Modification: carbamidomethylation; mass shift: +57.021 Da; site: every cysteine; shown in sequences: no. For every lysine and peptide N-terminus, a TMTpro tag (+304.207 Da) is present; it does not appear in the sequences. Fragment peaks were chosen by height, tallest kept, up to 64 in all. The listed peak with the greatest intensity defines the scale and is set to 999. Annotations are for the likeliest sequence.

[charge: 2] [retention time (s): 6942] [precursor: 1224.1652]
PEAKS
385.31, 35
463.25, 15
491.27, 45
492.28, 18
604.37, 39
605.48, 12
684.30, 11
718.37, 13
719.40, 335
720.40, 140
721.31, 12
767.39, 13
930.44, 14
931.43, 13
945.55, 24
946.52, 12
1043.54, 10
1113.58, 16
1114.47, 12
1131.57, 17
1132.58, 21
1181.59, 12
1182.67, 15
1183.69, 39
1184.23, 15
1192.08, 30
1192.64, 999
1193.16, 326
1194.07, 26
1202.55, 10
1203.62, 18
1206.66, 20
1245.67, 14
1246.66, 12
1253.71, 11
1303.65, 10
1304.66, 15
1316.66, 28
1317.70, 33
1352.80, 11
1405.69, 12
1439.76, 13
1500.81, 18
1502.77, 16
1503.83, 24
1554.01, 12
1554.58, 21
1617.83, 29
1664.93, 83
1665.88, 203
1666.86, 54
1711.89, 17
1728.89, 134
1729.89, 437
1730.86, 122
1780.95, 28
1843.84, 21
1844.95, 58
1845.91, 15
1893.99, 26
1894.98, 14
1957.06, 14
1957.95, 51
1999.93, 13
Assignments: 385.31 [y(3)+]; 1316.66 [y(12)+]; 1728.89 [y(16)+]; 1843.84 [y(17)+]; 491.27 [b(1)+]; 604.37 [b(2)+]; 719.40 [b(3)+]; 945.55 [b(5)+]; 1303.65 [b(9)+]; 492.28 [b(1)+ isotope]; 605.48 [b(2)+ isotope]; 720.40 [b(3)+ isotope]; 946.52 [b(5)+ isotope]
Top candidate: WIDPESVATTIVM(ox)ALDLPR, probability 0.99
Chemical formula: C104[13C]7H180N24[15N]2O33S
Calculated mass: 2446.3102 Da
Intensity explained: 22%
Bonds covered: 7 of 18
Organism: Streptomyces formicae
Measured neutral mass: 2446.316 Da

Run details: This one is from Streptomyces formicae. Enzymatic digestion was performed using trypsin. Which instrument and fragmentation? Orbitrap Eclipse and CID. Expect fragment mass errors of up to 0.5 m/z.